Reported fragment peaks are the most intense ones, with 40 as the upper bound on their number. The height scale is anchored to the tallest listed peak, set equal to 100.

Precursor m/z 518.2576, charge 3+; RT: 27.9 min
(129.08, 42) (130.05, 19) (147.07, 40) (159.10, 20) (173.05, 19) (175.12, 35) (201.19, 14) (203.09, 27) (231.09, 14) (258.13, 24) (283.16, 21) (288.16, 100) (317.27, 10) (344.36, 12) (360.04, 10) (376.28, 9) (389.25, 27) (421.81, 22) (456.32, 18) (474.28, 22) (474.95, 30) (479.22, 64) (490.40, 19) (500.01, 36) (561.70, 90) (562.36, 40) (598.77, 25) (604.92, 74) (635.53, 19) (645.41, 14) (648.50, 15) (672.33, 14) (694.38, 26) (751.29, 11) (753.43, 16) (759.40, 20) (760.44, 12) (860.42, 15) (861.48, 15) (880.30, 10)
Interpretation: QEM[+15.9949]EAFNKKAANR (50%) / SLGIIM[+15.9949]GYIDDPDK (5%)
Different peptides fit this precursor.
Measured neutral mass: 1551.751 Da
Marked peaks for the first candidate:
561.70: b9^2
175.12: y1
474.95: y8^2
258.13: b2
648.50: y11^2
344.36: y6^2
360.04: y3

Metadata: The protease here was trypsin. The instrument was Orbitrap Fusion, and the fragmentation method was HCD. Fragment masses are of low resolution, good to about 0.5 m/z.